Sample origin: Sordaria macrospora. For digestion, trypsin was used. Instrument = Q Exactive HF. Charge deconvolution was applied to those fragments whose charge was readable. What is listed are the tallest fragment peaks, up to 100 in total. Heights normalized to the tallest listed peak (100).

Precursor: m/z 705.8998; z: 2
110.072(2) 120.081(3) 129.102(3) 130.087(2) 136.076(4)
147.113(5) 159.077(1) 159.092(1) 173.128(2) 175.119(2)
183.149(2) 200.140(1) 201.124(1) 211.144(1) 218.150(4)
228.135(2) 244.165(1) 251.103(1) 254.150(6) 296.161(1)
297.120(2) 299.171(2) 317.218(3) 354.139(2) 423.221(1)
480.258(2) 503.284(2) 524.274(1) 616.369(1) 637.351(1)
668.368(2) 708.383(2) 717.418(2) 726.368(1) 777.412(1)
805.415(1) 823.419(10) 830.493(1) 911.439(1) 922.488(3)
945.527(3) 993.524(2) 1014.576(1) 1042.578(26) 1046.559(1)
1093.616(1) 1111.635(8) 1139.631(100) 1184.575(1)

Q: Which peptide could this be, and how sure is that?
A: ASLPPS[+27.9949]LTIADVAK - fairly high, 90%

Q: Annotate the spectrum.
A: 1139.631 is y11 | 1042.578 is y10 | 254.150 is b3-H2O | 147.113 is y1 | 218.150 is y2 | 129.102 is y1-H2O | 317.218 is y3 | 945.527 is y9 | 503.284 is y5 | 717.418 is y7 | 130.087 is y1-NH3 | 183.149 is internal LP-CO | 524.274 is internal PPS[+27.9949]LT | 211.144 is internal LP | 201.124 is y2-NH3 | 830.493 is y8 | 159.077 is b2 | 616.369 is y6 | 423.221 is internal LPPS[+27.9949] | 244.165 is a3 | 200.140 is y2-H2O | 777.412 is b8-H2O

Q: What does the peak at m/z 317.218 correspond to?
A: mz=317.218; ion=y3; description=the last 3 residues (VAK), charge 1+

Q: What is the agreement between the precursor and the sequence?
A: Theoretical m/z = 705.8956, thus error = +6.0 ppm.

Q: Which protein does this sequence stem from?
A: 60S ribosomal protein L38 (SMACR_03089, A0A8S8ZGZ8), residues 60 to 73.

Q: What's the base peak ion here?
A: The peak at m/z 1139.631 is the ion y11, which here means the last 11 residues (PPSLTIADVAK), charge 1+.